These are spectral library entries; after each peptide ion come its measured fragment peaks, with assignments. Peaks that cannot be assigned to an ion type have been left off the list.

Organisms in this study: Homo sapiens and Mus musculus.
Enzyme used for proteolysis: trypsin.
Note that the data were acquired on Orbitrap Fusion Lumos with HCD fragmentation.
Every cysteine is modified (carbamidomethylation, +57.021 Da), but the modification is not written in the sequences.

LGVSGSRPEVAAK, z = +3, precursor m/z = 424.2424
143.118 93 a2
147.113 343 y1
157.097 53 internal GV
171.113 163 b2
200.140 48 y2-18
201.124 140 y2-17
218.150 225 y2
289.188 112 y3
388.256 63 y4
457.757 151 y9^2+
518.283 163 b11-18^2+
550.807 276 y11^2+
570.312 42 y12-18^2+
579.318 999 y12^2+
614.351 63 y6
883.463 66 b9
914.505 59 y9
983.526 133 y10-18
1001.536 230 y10
Probability: 0.98

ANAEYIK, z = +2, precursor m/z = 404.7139
147.113 681 y1
158.093 130 a2
169.061 479 b2-17
173.092 42 internal AE-28
186.087 564 b2
201.087 150 internal AE
240.098 89 b3-17
242.187 59 y2-18
249.160 249 internal YI-28
257.125 75 b3
260.197 488 y2
265.119 43 internal EY-28
277.156 72 internal YI
293.114 86 internal EY
315.130 124 internal NAE
364.151 502 internal AEY
369.141 213 b4-17
423.261 626 y3
477.235 49 internal AEYI
478.194 122 internal NAEY
532.204 47 b5-17
534.292 151 y4-18
552.303 358 y4
623.340 999 y5
720.356 595 y6-17
737.382 439 y6
Probability: 0.99